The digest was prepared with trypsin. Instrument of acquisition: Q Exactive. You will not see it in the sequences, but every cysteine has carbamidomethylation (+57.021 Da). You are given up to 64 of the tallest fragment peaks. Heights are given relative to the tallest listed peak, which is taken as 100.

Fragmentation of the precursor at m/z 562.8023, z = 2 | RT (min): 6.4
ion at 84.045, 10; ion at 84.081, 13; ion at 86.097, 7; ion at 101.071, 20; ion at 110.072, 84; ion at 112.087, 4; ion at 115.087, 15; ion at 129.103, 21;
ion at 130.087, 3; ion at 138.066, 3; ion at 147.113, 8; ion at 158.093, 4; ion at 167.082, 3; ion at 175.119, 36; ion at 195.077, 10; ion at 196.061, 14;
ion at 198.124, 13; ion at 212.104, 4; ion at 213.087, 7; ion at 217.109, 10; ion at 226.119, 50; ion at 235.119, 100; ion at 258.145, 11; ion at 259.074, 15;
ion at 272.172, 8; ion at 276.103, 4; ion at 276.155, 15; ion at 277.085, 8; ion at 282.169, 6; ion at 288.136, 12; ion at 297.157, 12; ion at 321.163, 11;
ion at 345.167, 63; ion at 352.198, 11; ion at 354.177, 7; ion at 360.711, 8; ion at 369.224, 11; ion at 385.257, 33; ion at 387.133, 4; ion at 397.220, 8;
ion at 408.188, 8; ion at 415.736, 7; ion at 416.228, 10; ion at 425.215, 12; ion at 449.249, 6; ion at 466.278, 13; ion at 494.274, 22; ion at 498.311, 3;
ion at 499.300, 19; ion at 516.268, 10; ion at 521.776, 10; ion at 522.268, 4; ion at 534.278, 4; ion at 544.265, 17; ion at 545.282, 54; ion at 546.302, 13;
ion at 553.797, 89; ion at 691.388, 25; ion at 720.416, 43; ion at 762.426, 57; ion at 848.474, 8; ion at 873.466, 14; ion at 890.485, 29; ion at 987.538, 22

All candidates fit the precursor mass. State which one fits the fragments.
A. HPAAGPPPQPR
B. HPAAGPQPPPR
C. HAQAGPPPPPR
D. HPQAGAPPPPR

It's D: HPQAGAPPPPR.

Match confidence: confident, 99%
Ions assigned: y1 +R at 175.119, y2 +P at 272.172, y3 +P at 369.224, y4 +P at 466.278, y5 2+ +P at 282.169, y7 +GA at 691.388, y8 +A at 762.426, y9 +Q at 890.485, y10 +P at 987.538, y10 2+ at 494.274, b2 +HP at 235.119, y1-NH3 at 158.093, y3-NH3 at 352.198, y4-NH3 at 449.249, y5-NH3 at 546.302, y9-NH3 at 873.466, b2-H2O at 217.109, b3-H2O at 345.167, b6-H2O at 544.265, b7-H2O 2+ at 321.163, parent-H2O 2+ at 553.797, internal-PQ-CO at 198.124, internal-PQ at 226.119, internal-PQA at 297.157, internal-PQAG at 354.177, internal-PQAGA at 425.215, internal-PQAGAP at 522.268, Q-NH3 immonium at 84.045, Q immonium at 101.071, H immonium at 110.072, R-NH3 immonium at 112.087